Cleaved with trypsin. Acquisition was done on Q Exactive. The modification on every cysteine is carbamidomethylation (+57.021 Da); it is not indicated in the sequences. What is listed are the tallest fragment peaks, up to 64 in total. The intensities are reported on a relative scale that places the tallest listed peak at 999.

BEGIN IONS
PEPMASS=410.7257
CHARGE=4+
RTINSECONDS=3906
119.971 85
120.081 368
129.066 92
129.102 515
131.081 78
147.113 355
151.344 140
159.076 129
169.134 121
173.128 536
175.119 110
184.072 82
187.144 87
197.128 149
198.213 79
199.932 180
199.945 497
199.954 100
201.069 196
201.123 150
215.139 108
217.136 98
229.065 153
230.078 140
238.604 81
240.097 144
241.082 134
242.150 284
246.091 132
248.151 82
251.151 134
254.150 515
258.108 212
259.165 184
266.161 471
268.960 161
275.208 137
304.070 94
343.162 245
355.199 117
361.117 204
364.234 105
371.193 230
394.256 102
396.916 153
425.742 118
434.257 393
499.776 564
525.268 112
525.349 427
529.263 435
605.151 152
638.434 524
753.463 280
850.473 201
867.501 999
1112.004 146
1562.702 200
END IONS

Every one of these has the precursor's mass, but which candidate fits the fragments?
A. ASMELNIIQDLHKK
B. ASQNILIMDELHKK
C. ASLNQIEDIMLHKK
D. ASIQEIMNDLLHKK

ASIQEIMNDLLHKK, listed as D.

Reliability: 99%
Peak labels: 129.102 -> y1-H2O; 131.081 -> a2; 147.113 -> y1; 159.076 -> b2; 254.150 -> b3-H2O; 275.208 -> y2; 343.162 -> internal NDL; 361.117 -> internal MND; 364.234 -> internal LLH; 371.193 -> internal IQE; 394.256 -> y3-H2O; 425.742 -> y7-NH3^2; 434.257 -> y7^2; 499.776 -> y8^2; 525.349 -> y4; 529.263 -> b5; 638.434 -> y5; 753.463 -> y6; 850.473 -> y7-NH3; 867.501 -> y7